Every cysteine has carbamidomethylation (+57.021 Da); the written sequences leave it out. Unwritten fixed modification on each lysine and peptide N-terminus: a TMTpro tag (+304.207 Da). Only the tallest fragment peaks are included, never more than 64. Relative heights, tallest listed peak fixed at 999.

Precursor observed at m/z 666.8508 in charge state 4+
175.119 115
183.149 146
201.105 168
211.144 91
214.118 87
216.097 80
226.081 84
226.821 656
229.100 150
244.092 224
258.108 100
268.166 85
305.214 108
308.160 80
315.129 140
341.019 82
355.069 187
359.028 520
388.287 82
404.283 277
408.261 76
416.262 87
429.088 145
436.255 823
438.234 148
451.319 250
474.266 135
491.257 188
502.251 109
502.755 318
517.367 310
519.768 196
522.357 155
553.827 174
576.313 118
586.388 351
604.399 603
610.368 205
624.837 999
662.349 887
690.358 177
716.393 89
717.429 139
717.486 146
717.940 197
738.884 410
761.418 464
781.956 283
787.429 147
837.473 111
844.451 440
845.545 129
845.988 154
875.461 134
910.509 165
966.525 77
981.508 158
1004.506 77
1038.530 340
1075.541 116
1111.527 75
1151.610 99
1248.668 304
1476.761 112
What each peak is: y1 (175.119) | internal IP-CO (183.149) | internal PM-CO (201.105) | internal IP (211.144) | internal VN (214.118) | internal NE-CO (216.097) | internal NE-H2O (226.081) | internal PM (229.100) | internal NE (244.092) | internal PLG (268.166) | tag ion (305.214) | internal NEA (315.129) | a1 (408.261) | b1 (436.255) | y4 (474.266) | y9++ (491.257) | y10++ (519.768) | y11++ (576.313) | y12++ (624.837) | b3 (662.349) | y13++ (690.358) | y6 (716.393) | y14++ (738.884) | b4 (761.418) | y7 (787.429) | y8 (844.451) | b5 (875.461) | y9 (981.508) | b6 (1004.506) | y10 (1038.530) | b7 (1075.541) | y11 (1151.610) | y12 (1248.668) | y14 (1476.761)
Call: MPEVNEAIPMPLGHGALEIGER, probability 0.99
Mods: only the fixed ones | Elemental formula: C110[13C]7H191N29[15N]2O35S2 | Error: +0.2 ppm | Bond coverage: 17 of 21 | Precursor neutral mass: 2663.374 Da
Apparently also in the isolation window: VLSLQEQETLIKEEIQR, 4+, precursor 666.89. Ions: y3 (416.262) | b2 (517.367) | b3 (604.399) | b4 (717.486) | b5 (845.545)

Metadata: Protein digestion was performed with trypsin. Mass spectrometer: Orbitrap Fusion Lumos.